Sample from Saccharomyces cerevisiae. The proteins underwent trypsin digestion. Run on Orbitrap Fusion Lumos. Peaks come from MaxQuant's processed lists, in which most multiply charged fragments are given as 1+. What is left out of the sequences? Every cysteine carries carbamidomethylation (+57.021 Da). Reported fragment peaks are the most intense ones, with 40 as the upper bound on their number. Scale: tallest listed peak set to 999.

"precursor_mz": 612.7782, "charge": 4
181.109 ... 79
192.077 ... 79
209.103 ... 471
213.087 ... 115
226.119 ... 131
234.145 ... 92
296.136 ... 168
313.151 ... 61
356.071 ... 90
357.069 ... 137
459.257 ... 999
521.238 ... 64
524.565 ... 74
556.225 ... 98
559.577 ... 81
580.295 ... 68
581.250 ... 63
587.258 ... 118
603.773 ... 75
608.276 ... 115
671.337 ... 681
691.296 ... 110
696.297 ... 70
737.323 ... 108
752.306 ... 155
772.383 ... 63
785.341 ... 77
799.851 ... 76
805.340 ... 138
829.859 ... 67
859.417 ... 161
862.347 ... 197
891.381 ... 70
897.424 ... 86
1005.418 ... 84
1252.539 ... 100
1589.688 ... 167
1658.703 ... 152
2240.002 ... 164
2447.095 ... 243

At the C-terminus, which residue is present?
K, that is, lysine.

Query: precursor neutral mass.
(m/z − 1.00728) × 4 = 2447.084 Da.

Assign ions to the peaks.
234.145	y2+
459.257	y4+
671.337	y6+
772.383	y7+
859.417	y8+
799.851	y14++
2240.002	y20+
209.103	b2+
296.136	b3+
737.323	b7+
1589.688	b14+
559.577	b15+++
1658.703	b15-H2O+
829.859	b15-H2O++
181.109	a2+
608.276	precursor-H2O++++
213.087	int(PD)
226.119	int(PQ)
313.151	int(SPQ)

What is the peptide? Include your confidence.
AHSPQTDLKDDHDESTPDPQSK
Conf.: firm

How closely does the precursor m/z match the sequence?
0.0 ppm, based on a calculated m/z of 612.7782.

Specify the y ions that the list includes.
y2, y4, y6, y7, y8, y14 and y20.